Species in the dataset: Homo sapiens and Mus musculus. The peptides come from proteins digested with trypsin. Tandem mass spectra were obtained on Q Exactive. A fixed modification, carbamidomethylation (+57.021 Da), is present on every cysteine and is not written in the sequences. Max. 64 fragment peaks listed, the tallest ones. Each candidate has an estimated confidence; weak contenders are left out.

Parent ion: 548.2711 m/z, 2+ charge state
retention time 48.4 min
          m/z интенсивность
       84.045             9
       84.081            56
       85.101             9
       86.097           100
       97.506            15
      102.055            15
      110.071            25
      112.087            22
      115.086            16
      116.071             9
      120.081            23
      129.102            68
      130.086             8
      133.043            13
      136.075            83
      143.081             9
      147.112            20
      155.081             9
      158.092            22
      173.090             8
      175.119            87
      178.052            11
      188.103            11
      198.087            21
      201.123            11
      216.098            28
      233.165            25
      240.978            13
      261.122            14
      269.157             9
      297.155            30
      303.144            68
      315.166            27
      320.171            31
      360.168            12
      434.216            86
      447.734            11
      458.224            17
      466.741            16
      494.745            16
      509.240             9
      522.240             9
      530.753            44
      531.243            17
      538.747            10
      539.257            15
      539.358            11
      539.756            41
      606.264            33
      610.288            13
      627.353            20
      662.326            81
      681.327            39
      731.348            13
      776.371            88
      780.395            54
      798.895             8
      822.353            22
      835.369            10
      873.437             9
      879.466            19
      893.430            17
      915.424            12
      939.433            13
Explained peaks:
175.119  y1 +R
434.216  y3 +CV
606.264  y5 +GD
776.371  y7 +GI
466.741  y8++ +R
320.171  b2 +YR
662.326  b6
822.353  b7 +C
158.092  y1-NH3
458.224  y8-NH3++
303.144  b2-NH3
360.168  b3-NH3
539.257  precursor-H2O++
539.756  precursor-NH3++
86.097  Imm-L/I
112.087  Imm-R-NH3
133.043  Imm-C(cam)
136.075  Imm-Y
Best match: YRGIGDCVR
Probability correct: 99%
Chemical formula: C45H74N16O14S
Matched intensity: 49%
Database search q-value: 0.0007
Precursor neutral mass: 1094.528 Da
Likely interfering peptide: NTVVATGGYGR (2+, m/z 547.78): b2 216.098, b3 315.166, y7 681.327, y8 780.395, y9 879.466